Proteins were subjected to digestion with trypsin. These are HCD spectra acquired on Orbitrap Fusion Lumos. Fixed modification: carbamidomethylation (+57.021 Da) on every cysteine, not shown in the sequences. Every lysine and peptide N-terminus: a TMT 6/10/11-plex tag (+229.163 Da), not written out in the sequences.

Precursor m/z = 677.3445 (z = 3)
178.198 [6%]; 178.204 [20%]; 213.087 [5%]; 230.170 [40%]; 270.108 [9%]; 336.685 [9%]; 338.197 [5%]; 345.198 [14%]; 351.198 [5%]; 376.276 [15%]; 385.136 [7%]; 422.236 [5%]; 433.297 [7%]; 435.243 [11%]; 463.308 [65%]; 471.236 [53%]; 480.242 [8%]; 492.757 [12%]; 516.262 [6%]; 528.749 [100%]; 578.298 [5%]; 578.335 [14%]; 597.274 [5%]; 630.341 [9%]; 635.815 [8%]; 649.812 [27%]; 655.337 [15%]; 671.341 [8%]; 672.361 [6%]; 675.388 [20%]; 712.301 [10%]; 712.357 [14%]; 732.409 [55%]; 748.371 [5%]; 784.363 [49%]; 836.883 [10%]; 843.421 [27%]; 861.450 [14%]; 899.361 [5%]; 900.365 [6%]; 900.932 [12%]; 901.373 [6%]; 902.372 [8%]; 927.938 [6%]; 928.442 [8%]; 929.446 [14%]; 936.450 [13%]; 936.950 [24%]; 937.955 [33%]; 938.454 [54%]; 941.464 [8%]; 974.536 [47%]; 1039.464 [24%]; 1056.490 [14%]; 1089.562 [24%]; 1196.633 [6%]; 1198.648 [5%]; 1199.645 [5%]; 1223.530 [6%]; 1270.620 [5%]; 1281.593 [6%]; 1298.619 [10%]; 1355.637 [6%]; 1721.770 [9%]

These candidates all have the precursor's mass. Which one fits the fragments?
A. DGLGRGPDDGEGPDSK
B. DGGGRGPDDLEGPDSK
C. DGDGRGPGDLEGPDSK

Result: B, DGGGRGPDDLEGPDSK.

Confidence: very high, 99%
Annotation: 376.28 (y1+ +K); 463.31 (y2+ +S); 578.34 (y3+ +D); 675.39 (y4+ +P); 338.20 (y4++); 732.41 (y5+ +G); 861.45 (y6+ +E); 974.54 (y7+ +L); 1089.56 (y8+ +D); 843.42 (y15++); 345.20 (b1+ +D); 516.26 (b4+ +GGG); 672.36 (b5+ +R); 336.69 (b5++); 941.46 (b8+ +GPD); 471.24 (b8++); 1056.49 (b9+ +D); 528.75 (b9++); 1298.62 (b11+ +LE); 649.81 (b11++); 1355.64 (b12+ +G); 784.36 (b14++ +PD); 655.34 (b5-NH3+); 712.36 (b6-NH3+); 1039.46 (b9-NH3+); 1281.59 (b11-NH3+); 1270.62 (a11+); 671.34 (parent-H2O+++); 213.09 (PD internal); 270.11 (GPD internal); 385.14 (GPDD internal); 230.17 (cleaved tag)